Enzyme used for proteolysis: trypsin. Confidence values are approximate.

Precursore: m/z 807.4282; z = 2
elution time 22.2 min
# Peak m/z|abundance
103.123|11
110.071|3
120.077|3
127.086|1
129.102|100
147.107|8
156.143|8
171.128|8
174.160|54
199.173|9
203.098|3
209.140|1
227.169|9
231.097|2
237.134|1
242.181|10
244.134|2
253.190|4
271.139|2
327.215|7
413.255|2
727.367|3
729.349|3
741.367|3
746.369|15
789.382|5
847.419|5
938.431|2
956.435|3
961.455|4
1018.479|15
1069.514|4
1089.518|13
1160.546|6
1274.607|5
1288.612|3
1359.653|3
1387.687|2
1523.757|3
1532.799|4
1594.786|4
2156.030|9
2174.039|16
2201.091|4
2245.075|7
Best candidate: LLLNAAGNTPSSDNVK (confident, 99%)
Theoretical neutral mass: 1612.8420 Da
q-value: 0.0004
Measured neutral mass: 1612.842 Da
Cleavage: one end was not made by the enzyme
Residues whose order the peaks leave open: P10-K16
Annotated peaks: 129.10 -> y1-H2O+ | 746.37 -> y7+ | 1018.48 -> y10+ | 1089.52 -> y11+ | 1160.55 -> y12+ | 1274.61 -> y13+ | 847.42 -> y8+ | 961.46 -> y9+ | 729.35 -> y7-NH3+ | 1387.69 -> y14+